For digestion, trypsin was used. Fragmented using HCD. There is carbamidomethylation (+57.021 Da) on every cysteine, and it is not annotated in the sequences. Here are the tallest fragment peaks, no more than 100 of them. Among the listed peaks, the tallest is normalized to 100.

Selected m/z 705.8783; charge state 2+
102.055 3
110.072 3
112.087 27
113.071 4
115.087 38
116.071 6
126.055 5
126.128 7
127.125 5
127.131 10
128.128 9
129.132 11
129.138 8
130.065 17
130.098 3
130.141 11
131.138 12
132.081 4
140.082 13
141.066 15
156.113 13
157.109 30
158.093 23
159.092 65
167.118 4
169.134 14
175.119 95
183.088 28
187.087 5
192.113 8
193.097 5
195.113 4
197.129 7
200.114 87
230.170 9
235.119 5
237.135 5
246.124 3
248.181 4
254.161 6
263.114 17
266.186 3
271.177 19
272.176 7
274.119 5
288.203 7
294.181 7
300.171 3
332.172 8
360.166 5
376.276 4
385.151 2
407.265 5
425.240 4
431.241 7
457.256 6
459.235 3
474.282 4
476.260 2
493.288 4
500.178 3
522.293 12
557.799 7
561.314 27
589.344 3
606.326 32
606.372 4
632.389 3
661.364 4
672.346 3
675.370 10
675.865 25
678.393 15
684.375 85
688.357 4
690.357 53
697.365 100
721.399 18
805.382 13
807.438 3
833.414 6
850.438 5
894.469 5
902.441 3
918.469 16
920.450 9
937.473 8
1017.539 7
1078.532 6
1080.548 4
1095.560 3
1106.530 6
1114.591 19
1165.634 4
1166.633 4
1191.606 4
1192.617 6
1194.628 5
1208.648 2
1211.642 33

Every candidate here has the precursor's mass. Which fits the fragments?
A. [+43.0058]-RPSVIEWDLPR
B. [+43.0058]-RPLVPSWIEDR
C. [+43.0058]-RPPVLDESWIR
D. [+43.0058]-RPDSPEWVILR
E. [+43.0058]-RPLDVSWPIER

Result: C, [+43.0058]-RPPVLDESWIR.

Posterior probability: 99%
Fragment annotation: 697.37 = parent-NH3++; 175.12 = y1; 200.11 = b1; 159.09 = imm W; 690.36 = y5; 1211.64 = y10; 606.33 = y10++; 157.11 = y1-H2O; 561.31 = y4; 112.09 = imm R-NH3; 158.09 = y1-NH3; 1114.59 = y9; 271.18 = y2-NH3; 721.40 = b6; 918.47 = y7; 169.13 = int(PV-CO); 805.38 = y6; 522.29 = int(PPVLD); 920.45 = b8-NH3; 937.47 = b8; 197.13 = int(PV); 288.20 = y2; 557.80 = y9++; 294.18 = int(PPV); 1017.54 = y8; 272.18 = int(WI-CO); 833.41 = b7-NH3; 1106.53 = b9-NH3; 457.26 = y3-NH3; 274.12 = int(SW); 407.27 = int(PPVL); 850.44 = b7; 606.37 = b5; 195.11 = int(PP); 425.24 = int(PVLD); 474.28 = y3; 167.12 = int(PP-CO); 493.29 = b4; 246.12 = int(SW-CO); 672.35 = y5-H2O; 102.06 = imm E; 589.34 = b5-NH3; 300.17 = int(WI); 476.26 = b4-NH3